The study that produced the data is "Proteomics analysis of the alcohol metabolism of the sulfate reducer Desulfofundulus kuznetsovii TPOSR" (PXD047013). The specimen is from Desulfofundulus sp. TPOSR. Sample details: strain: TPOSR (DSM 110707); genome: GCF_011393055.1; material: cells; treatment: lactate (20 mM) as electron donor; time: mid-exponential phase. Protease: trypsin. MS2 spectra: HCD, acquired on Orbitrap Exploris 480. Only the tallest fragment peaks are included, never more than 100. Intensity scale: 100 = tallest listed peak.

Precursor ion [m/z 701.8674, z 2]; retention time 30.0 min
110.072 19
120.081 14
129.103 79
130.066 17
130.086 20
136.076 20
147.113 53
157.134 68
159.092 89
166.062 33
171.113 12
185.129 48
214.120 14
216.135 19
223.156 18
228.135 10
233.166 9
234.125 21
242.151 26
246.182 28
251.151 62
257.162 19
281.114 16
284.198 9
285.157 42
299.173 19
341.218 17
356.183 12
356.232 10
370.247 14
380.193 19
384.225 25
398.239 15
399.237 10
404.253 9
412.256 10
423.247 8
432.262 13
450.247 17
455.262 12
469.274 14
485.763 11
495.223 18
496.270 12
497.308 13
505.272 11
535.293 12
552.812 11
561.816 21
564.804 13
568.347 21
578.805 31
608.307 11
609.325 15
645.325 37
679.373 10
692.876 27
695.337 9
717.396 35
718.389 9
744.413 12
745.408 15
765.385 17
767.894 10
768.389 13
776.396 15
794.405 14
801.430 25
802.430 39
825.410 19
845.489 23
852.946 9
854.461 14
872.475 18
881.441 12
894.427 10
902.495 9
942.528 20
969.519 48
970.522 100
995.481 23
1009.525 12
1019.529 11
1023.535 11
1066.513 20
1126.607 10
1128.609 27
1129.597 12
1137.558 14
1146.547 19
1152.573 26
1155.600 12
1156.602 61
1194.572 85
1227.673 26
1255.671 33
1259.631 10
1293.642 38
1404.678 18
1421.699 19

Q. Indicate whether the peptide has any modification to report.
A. No, nothing to report.

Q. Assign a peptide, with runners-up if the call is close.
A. {"IHEDLSVSKLFD": "near certain, 99%"}

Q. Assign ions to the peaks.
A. 110.072 (immonium H) | 120.081 (immonium F) | 223.156 (a2) | 251.151 (b2) | 281.114 (y2) | 380.193 (b3) | 495.223 (b4) | 496.270 (b9-18(2+)) | 505.272 (b9(2+)) | 552.812 (b10-18(2+)) | 561.816 (b10(2+)) | 608.307 (b5) | 609.325 (y5) | 645.325 (y11(2+)) | 695.337 (b6) | 776.396 (b7-18) | 794.405 (b7) | 881.441 (b8) | 1009.525 (b9) | 1023.535 (y9) | 1152.573 (y10)
Apparently also in the isolation window: LAGGVAVIQVGAATETEMKEK [z=3] - 147.113 (y1) | 185.129 (b2) | 242.151 (b3) | 299.173 (b4) | 398.239 (b5) | 404.253 (y3) | 535.293 (y4) | 568.347 (b7) | 765.385 (y6) | 894.427 (y7) | 995.481 (y8) | 1066.513 (y9) | 1194.572 (y11) | 1293.642 (y12) | 1421.699 (y13)